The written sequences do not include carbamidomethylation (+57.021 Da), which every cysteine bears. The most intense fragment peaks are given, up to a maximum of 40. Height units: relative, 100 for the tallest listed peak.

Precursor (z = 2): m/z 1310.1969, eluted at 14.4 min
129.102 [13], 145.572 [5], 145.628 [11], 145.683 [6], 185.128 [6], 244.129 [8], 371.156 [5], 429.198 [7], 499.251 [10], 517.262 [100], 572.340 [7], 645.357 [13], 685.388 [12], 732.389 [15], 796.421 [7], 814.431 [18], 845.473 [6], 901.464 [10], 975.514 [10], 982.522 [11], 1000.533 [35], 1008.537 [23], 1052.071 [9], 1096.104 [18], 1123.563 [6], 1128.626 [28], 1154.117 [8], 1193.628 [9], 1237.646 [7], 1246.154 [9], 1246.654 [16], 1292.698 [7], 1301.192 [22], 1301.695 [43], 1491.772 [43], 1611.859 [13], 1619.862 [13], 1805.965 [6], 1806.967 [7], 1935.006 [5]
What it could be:
1. ALEDKKESVKPSLADYLSKPGESK	high, 99%
PTMs: none
Molecular formula: C115H191N29O40
Calculated monoisotopic mass: 2618.3803 Da
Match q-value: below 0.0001
Taxon: Mus musculus
Measured neutral mass: 2618.379 Da
Identified fragments: 517.262 = y5; 1491.772 = y14; 1301.695 = prec-NH3 2+; 1000.533 = b9; 1128.626 = b10; 1008.537 = y9; 1301.192 = prec-H2O 2+; 814.431 = b7; 1096.104 = y20 2+; 732.389 = y7; 645.357 = y6; 1611.859 = b15; 129.102 = y1-H2O; 1619.862 = y15; 685.388 = b6; 982.522 = b9-H2O; 499.251 = y5-H2O; 901.464 = b8; 1193.628 = b22 2+; 1052.071 = b19 2+; 244.129 = internal DK; 1806.967 = y17 isotope; 429.198 = b4; 796.421 = b7-H2O; 185.128 = b2; 1805.965 = y17; 1123.563 = y10; 845.473 = y8; 371.156 = internal PGES; 1935.006 = y18

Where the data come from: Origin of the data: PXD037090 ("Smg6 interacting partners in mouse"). Sample from Mus musculus. Sample details: material: chromatoid body from testis; genotype: control (Smg6 floxed, Ngn3-Cre negative); extract: DDX4 immunoprecipitation (chromatoid body isolation). For digestion, trypsin was used. Setup: LTQ Orbitrap Elite, HCD.